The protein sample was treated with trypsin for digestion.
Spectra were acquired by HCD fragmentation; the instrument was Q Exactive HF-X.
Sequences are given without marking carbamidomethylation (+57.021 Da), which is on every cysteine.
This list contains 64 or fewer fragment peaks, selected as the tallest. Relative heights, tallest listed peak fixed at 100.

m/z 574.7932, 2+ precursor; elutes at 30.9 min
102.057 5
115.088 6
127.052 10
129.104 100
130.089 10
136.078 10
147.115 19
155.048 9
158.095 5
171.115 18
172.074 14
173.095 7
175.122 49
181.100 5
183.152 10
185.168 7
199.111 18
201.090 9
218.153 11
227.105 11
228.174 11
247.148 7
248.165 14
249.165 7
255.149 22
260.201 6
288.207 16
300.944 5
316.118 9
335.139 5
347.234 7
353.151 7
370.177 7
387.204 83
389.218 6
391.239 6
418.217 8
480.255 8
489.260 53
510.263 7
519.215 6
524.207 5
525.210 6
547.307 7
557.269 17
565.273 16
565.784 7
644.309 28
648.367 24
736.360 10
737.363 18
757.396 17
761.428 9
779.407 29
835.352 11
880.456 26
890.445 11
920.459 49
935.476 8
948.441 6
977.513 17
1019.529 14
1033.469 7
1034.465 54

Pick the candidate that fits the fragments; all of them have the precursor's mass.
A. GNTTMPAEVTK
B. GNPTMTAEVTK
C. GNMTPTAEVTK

The peptide is GNPTMTAEVTK (B). b and y ions matched: 7 for A, 10 for B and 8 for C.

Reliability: 99%
Annotated peaks: immonium E = 102.06, y(1)-H2O = 129.10, y(1)-NH3 = 130.09, y(1) = 147.12, b(2)-NH3 = 155.05, b(2) = 172.07, y(2) = 248.17, y(3) = 347.23, b(4)-NH3 = 353.15, b(4) = 370.18, y(9)-H2O^2 = 480.26, y(9)^2 = 489.26, parent-H2O^2 = 565.78, y(6) = 648.37, y(7) = 779.41, y(8) = 880.46, y(9) = 977.51
Apparently also in the isolation window: KVYLAADPDR, charge 2, m/z 574.32; its peaks: y(1) = 175.12, b(2) = 228.17, y(3) = 387.20, b(3) = 391.24, y(6) = 644.31, y(7) = 757.40, b(7) = 761.43, y(8) = 920.46, y(9) = 1019.53